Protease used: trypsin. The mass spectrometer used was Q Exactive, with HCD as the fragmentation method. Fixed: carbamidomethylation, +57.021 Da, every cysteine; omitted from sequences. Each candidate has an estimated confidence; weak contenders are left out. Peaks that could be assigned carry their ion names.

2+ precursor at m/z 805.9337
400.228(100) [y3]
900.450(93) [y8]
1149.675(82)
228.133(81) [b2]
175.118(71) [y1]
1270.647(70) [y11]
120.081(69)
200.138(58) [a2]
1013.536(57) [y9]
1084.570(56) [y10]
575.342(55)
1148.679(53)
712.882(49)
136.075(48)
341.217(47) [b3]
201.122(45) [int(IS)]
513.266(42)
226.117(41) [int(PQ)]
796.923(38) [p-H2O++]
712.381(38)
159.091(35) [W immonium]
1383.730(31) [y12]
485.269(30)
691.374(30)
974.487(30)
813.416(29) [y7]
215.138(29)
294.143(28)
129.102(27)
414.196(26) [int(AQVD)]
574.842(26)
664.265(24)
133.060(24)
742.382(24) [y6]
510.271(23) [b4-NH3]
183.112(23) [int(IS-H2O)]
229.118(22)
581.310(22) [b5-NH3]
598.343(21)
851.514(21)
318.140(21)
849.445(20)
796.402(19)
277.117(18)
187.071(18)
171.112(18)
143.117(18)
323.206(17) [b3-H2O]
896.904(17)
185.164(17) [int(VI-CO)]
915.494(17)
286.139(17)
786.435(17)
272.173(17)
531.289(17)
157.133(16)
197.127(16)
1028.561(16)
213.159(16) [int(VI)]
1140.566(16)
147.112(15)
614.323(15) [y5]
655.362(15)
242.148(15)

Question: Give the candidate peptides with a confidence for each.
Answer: QVIWAISAQVDPQR - near certain, 99%

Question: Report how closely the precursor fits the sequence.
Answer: Calc. m/z 805.9361, error -3.0 ppm.

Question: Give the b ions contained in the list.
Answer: b2 and b3.